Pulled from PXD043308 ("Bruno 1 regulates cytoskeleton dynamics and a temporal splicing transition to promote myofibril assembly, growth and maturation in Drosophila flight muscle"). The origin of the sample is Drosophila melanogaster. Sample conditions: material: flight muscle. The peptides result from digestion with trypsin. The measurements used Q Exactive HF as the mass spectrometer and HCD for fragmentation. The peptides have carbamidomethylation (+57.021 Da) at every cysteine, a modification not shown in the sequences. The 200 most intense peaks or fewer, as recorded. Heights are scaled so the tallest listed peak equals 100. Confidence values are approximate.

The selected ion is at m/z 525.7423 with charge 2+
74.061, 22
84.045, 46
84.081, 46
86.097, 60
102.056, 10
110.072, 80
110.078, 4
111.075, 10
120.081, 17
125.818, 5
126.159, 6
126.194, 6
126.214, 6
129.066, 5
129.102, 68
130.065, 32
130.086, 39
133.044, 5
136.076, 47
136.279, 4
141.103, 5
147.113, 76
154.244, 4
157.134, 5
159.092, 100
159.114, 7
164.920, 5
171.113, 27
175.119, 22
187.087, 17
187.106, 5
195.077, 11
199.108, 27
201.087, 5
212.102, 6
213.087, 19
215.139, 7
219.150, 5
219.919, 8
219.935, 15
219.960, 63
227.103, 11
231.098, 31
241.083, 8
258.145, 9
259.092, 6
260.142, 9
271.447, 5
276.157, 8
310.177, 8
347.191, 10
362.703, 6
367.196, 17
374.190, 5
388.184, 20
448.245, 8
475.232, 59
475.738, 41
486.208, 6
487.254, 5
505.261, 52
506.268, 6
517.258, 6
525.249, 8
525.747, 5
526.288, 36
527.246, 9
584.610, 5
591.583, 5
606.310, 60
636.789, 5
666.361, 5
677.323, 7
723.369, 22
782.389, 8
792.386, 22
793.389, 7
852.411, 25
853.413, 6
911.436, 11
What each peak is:
y1 147.113
y2 276.157
y3 347.191
y4 448.245
y5 505.261
y6 606.310
y7 792.386
b2 259.092
y1-H2O 129.102
y1-NH3 130.086
y2-H2O 258.145
y5-H2O 487.254
y7-NH3^2 388.184
b2-H2O 241.083
a1 102.056
a2 231.098
imm. T 74.061
imm. E-H2O 84.045
imm. K-NH3 84.081
imm. W 159.092
y5 iso1 506.268
y7 iso1 793.389
Possible peptides:
1. EEWTGTAEK: confident, 99%
Modified residues: none
Chemical formula: C45H67N11O18
Calculated mass: 1049.4666 Da
Precursor mass error: +3.3 ppm
Backbone bonds with an ion: 7 of 8
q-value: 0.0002
Residues the ladder does not order: none